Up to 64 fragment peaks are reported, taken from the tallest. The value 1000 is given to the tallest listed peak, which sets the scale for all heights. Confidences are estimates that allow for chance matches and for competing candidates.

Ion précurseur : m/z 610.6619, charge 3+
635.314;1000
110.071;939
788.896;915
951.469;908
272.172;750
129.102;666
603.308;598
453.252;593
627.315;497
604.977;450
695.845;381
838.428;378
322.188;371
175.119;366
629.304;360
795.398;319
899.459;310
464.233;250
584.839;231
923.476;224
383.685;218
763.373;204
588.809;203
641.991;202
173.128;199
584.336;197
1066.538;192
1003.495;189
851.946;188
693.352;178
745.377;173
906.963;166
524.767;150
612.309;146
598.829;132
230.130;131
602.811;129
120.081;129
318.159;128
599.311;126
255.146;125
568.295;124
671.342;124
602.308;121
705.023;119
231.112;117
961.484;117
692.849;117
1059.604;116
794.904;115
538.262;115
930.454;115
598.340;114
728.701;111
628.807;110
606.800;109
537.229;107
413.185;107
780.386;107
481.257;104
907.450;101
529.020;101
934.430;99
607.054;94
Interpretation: KLGFKGLAENHPAYER
Certainty: probable
Mods: none
Chemical formula: C83H128N24O23
Mass error: +3.0 ppm
Matched intensity: 23%
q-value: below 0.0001
From protein: Transcriptional regulator, MarR family with acetyltransferase activity (Amuc_0834, B2UQD2)
Organism: Akkermansia muciniphila
Assignments:
| m/z | ion |
|---|---|
| 110.071 | imm. H |
| 120.081 | imm. F |
| 175.119 | y1 |
| 318.159 | y5++ |
| 538.262 | y4 |
| 598.340 | b11++ |
| 604.977 | parent-NH3+++ |
| 628.807 | y11++ |
| 635.314 | y5 |
| 692.849 | y12++ |
| 693.352 | y12++ M+1 |
| 794.904 | y14++ |

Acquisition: Sample source (organism): Akkermansia muciniphila ATCC BAA-835. Experimental condition: strain: MucT (ATCC BAA-835); material: cells; medium: basal medium; treatment: vehicle control; time: 12 h. Protein digestion was performed with trypsin. For these measurements the instrument was Orbitrap Exploris 480 and fragmentation was done by HCD.